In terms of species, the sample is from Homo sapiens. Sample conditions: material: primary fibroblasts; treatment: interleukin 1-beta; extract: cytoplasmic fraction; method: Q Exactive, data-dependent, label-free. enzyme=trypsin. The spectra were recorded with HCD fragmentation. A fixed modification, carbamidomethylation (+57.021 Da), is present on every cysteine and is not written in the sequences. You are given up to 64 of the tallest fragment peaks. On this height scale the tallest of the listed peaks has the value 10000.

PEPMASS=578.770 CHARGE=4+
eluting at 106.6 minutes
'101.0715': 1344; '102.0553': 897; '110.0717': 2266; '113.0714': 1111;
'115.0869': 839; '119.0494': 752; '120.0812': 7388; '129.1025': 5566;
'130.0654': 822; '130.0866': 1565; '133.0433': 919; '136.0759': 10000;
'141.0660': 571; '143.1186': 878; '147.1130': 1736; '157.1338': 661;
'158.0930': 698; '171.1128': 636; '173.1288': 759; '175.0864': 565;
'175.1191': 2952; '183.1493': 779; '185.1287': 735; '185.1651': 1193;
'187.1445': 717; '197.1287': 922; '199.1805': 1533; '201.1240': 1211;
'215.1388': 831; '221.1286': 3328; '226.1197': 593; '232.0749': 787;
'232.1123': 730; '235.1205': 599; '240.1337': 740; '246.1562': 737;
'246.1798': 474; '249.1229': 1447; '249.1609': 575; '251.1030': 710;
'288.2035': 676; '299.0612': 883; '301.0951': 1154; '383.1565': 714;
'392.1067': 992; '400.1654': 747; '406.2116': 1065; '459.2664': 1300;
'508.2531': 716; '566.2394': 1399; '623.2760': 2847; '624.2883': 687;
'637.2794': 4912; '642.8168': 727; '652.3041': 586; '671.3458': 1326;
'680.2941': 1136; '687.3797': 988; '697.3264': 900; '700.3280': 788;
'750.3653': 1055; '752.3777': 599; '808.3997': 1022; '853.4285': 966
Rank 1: RYSTN(+0.98)GKITFDDYIACCVK 90%
Modifications: deamidation on N5
Chemical formula: C100H154N26O33S2
Calculated mass: 2311.0613 Da
Explained intensity: 61%
Backbone bonds with an ion: 12 of 18
From protein: Sorcin (SRI, P30626)
Position in protein: 147-165
Taxon: Homo sapiens
Annotation: 147.1130 [y(1)], 246.1798 [y(2)], 406.2116 [y(3)], 566.2394 [y(4)], 637.2794 [y(5)], 750.3653 [y(6)], 508.2531 [b(4)], 623.2760 [b(5)], 680.2941 [b(6)], 808.3997 [b(7)], 642.8168 [b(11)++], 700.3280 [b(12)++], 129.1025 [y(1)-H2O], 130.0866 [y(1)-NH3], 652.3041 [a(6)], 157.1338 [int. IA-CO], 185.1287 [int. IA], 187.1445 [int. IT-CO], 197.1287 [int. IT-H2O], 215.1388 [int. IT], 221.1286 [int. TF-CO], 232.0749 [int. AC], 249.1229 [int. TF], 251.1030 [int. YS], 392.1067 [int. ACC], 120.0812 [imm. F], 133.0433 [imm. C(cam)], 136.0759 [imm. Y]